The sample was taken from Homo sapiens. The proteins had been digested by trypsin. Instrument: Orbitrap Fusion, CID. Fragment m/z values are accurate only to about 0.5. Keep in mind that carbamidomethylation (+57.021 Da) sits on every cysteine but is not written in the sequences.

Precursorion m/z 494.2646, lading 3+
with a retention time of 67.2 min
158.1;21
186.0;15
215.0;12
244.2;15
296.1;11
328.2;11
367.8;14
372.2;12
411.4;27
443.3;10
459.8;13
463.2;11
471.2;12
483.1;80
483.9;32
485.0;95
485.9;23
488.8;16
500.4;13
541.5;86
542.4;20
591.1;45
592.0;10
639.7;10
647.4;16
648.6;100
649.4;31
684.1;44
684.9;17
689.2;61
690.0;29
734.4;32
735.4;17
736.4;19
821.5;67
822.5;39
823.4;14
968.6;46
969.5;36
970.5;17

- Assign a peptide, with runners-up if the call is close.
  {"NADVLFSSFQKPK": "confident, 99%"}

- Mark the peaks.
  a2 158.1, b2 186.0, y2 244.2, y6++ 367.8, y3 372.2, y7++ 411.4, y8++ 485.0, y4 500.4, y9++ 541.5, y10++ 591.1, y5 647.4, y11++ 648.6, y12++ 684.1, y6 734.4, y6 13C 735.4, y7 821.5, y7 13C 822.5, y8 968.6, y8 13C 969.5

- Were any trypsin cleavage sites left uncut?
  No, none.

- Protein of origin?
  Chromodomain-helicase-DNA-binding protein 7 (CHD7, Q9P2D1), residues 2612 to 2624.

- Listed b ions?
  b2.

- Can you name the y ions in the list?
  y2, y3, y4, y5, y6, y7, y8, y9, y10, y11 and y12.